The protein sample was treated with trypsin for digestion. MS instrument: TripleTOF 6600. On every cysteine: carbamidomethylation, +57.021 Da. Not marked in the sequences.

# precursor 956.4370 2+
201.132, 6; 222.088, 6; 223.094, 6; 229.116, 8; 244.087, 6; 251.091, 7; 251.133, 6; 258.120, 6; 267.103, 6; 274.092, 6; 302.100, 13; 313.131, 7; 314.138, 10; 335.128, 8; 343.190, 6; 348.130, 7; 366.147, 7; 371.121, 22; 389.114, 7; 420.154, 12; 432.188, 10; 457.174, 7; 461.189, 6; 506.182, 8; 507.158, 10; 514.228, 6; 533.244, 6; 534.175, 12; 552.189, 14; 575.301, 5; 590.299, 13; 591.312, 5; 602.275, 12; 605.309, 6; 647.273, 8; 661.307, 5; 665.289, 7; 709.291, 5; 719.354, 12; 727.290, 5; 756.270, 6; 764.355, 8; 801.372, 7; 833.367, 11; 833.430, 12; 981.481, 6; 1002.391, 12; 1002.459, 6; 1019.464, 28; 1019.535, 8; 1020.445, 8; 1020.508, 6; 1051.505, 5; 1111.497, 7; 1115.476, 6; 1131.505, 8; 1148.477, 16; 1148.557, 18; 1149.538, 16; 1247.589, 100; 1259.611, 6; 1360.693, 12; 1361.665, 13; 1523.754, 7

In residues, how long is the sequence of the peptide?
Number of residues: 17.

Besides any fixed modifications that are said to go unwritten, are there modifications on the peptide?
No, none to report.

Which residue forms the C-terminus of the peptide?
The residue is lysine (K).

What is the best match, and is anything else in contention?
DGESYIVEWNESEGAVK (99%)

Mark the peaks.
229.12 is VE internal, 302.10 is b3+, 371.12 is b4-H2O+, 534.18 is b5-H2O+, 552.19 is b5+, 590.30 is y6+, 591.31 is y6+ iso1, 647.27 is b6-H2O+, 665.29 is b6+, 719.35 is y7+, 764.36 is b7+, 833.43 is y8+, 1002.46 is y9-NH3+, 1019.46 is y9+, 1131.51 is y10-NH3+, 1148.56 is y10+, 1247.59 is y11+, 1360.69 is y12+, 1523.75 is y13+

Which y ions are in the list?
y6, y7, y8, y9, y10, y11, y12 and y13.

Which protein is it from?
CTLH domain-containing protein (COLO4_11853, A0A1R3K2Y8), residues 572 to 588.

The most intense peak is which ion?
Assignment for m/z 1247.589: y11+, i.e. the last 11 residues (VEWNESEGAVK), charge 1+.